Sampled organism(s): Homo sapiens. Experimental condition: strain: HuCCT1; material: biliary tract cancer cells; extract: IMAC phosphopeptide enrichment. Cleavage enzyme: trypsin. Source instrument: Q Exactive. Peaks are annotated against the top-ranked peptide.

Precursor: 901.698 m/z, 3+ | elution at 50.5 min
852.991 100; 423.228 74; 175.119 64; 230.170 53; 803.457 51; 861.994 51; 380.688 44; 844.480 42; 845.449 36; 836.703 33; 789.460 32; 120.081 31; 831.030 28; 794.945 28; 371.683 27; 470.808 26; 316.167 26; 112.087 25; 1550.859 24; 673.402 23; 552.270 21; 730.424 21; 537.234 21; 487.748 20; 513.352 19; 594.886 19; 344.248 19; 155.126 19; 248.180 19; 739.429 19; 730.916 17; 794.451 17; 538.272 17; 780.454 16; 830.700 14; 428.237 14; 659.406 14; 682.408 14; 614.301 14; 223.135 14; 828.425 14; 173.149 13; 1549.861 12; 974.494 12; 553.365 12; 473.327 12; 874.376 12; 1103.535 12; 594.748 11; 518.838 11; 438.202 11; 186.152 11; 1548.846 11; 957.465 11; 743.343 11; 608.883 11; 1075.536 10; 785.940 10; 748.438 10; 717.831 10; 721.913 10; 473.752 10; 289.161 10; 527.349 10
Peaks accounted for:
175.119 y1
223.135 y4 2+
316.167 y6 2+
380.688 y7 2+
438.202 y8 2+
730.424 b4
845.449 b5
423.228 b5 2+
974.494 b6
487.748 b6 2+
1103.535 b7
552.270 b7 2+
428.237 y4-NH3
614.301 y6-NH3
743.343 y7-NH3
371.683 y7-H2O 2+
537.234 y10-H3PO4 2+
594.748 y11-H3PO4 2+
553.365 b3-NH3
828.425 b5-NH3
957.465 b6-NH3
717.831 b10-H3PO4 2+
1075.536 a7
112.087 immonium R-NH3
120.081 immonium F
230.170 intact tag
Peptide call: [+229.1629]-RIAC[+57.0215]DEEFS[+79.9663]DS[+79.9663]EDEGEGGRR
Assignment confidence: 90%
Modified residues: a TMT 6/10/11-plex tag on the N-terminus, carbamidomethylation on C4, phosphorylation on S9 and phosphorylation on S11
Elemental formula: C98[13C]4H162N31[15N]O48P2S
Intensity explained: 43%
Bonds covered: 9 of 19
Protein: Histone deacetylase 2 (HDAC2, Q92769)
Position in protein: 414-433
Protein's organism: Homo sapiens
Measured neutral mass: 2702.072 Da